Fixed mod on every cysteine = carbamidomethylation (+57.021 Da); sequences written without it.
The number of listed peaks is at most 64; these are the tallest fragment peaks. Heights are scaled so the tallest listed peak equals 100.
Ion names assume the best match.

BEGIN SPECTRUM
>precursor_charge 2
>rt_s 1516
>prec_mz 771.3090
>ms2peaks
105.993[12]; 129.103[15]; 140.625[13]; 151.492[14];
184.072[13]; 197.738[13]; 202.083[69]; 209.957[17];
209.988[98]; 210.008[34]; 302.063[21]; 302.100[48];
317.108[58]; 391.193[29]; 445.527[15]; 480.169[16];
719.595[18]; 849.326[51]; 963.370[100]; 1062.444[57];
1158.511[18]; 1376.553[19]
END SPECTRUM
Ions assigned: y9 (963.370), b2 (202.083), b3 (317.108), y10 (1062.444), y8 (849.326), y3 (391.193), b4 (480.169), b2-18 (184.072)
Call: NSDYVNNDGGDSER
Chance of being right: 0.90
Lower-ranked matches: none
Modifications: none; Elemental formula: C59H88N20O29; Mass error: +0.5 ppm; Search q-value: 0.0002

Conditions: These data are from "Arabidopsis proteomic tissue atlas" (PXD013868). The sample was taken from Arabidopsis thaliana. The sample: strain: Columbia-0; genotype: wild type. The proteins were cleaved with trypsin. MS/MS on Q Exactive HF, fragmentation by HCD.